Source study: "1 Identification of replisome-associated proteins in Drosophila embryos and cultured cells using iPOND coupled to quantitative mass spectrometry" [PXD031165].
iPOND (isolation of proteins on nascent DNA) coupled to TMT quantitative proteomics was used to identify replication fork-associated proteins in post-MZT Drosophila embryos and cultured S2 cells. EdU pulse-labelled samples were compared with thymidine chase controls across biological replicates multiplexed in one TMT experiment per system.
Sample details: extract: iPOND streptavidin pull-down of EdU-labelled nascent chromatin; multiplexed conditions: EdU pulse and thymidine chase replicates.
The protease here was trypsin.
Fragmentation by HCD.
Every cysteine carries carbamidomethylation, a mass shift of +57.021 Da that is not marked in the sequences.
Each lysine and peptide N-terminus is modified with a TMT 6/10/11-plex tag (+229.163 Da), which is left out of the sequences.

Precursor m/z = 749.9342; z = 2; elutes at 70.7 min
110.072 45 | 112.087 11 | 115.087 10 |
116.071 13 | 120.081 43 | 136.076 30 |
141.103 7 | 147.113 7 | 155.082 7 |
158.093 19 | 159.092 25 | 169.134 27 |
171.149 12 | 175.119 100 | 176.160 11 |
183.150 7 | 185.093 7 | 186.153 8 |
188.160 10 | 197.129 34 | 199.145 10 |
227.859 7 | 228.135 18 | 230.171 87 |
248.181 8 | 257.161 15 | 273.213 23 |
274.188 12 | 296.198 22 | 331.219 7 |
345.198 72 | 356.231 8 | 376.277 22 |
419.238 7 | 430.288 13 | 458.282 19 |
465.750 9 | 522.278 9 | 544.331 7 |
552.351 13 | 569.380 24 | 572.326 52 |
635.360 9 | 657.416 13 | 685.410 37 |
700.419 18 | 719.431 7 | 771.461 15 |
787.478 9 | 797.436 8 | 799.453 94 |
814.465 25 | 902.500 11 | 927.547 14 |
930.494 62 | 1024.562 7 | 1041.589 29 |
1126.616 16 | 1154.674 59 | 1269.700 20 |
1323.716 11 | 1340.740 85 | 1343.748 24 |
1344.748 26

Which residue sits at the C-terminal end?
Arginine, written R.

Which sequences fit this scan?
DLNLNMPVVVR (very high)

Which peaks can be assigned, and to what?
imm(R-NH3)	112.09
y1-NH3	158.09
internal PV-CO	169.13
internal VV-CO	171.15
y1	175.12
internal PV	197.13
internal VV	199.15
internal LN	228.14
whole tag	230.17
y2-NH3	257.16
y2	274.19
internal PVV	296.20
b1	345.20
y3-NH3	356.23
a2	430.29
b2	458.28
a3	544.33
y5-NH3	552.35
y5	569.38
b3	572.33
a4	657.42
b4	685.41
y6	700.42
a5	771.46
y7-NH3	797.44
b5	799.45
y7	814.47
a6	902.50
y8	927.55
b6	930.49
y9-NH3	1024.56
y9	1041.59
b8	1126.62
y10	1154.67

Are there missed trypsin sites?
None present.